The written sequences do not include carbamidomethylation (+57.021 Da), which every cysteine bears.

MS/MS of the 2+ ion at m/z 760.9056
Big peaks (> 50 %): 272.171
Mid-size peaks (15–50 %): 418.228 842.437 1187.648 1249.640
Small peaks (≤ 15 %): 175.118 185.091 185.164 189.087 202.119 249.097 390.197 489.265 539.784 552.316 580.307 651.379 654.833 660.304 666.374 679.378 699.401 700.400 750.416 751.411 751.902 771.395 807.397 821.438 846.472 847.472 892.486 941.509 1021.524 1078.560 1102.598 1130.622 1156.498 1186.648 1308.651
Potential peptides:
1. VLTEHVAAAELDPR - 0.99
Molecular formula: C66H109N19O22
Mass error: -1.8 ppm
Backbone bonds with an ion: 10 of 13
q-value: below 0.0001
From protein: 2'-deoxynucleoside 5'-phosphate N-hydrolase 1 (Dnph1, G3HYT5)
Location: 41-54
Species: Cricetulus griseus
Observed mass: 1519.797 Da
Residues whose order the peaks leave open: V1-L2, T3-E4, L11-D12
Explained peaks: {"175.12": "y1", "185.16": "a2", "272.17": "y2", "539.78": "y10^2+", "552.32": "a5", "580.31": "b5", "651.38": "a6", "654.83": "y12^2+", "679.38": "b6", "750.42": "b7", "751.90": "prec-18^2+", "771.40": "y7", "821.44": "b8", "842.44": "y8", "892.49": "b9", "941.51": "y9", "1021.52": "b10", "1078.56": "y10", "1249.64": "b12", "1308.65": "y12"}

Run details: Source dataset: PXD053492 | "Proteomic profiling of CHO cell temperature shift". Derived from Cricetulus griseus. The study asks how lowering culture temperature changes the proteome of a monoclonal antibody-producing CHO-K1 cell line. Shake-flask cultures were grown at 37 °C, and after 48 h some flasks were shifted to 31 °C while the others stayed at 37 °C. Cells were sampled for label-free LC-MS/MS proteomics. The sample: strain: CHO-K1 (monoclonal antibody producing); material: cells; medium: SFM-II; treatment: 37 °C (no shift). The proteins underwent trypsin digestion. Tandem mass spectra were obtained on Orbitrap Eclipse by means of HCD fragmentation.